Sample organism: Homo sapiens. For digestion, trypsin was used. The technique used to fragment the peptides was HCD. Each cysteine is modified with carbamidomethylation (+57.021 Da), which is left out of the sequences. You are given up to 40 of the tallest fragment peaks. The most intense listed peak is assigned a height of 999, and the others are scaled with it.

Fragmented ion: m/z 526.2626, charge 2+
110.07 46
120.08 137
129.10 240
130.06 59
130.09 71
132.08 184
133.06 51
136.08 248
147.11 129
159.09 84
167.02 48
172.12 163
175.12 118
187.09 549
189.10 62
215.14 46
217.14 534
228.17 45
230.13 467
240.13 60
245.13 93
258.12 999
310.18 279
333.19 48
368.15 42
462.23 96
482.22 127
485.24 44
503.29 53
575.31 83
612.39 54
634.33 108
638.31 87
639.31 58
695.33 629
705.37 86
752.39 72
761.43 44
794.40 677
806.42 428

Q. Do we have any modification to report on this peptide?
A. Yes, it carries deamidation on N8.

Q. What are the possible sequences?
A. AWVGGVGN[Deamidated]YK
Estimated probability: 0.99

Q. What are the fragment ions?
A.
b(2): 258.12
y(8): 794.40
y(7): 695.33
a(2): 230.13
y(2): 310.18
imm(Y): 136.08
y(1)-H2O: 129.10
y(1): 147.11
y(4): 482.22
y(6): 638.31
imm(W): 159.09
y(1)-NH3: 130.09

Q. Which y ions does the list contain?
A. y1, y2, y4, y6, y7 and y8.

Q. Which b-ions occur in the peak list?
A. b2.

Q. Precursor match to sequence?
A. Referenced to the computed m/z of 526.2640, the error is -2.7 ppm.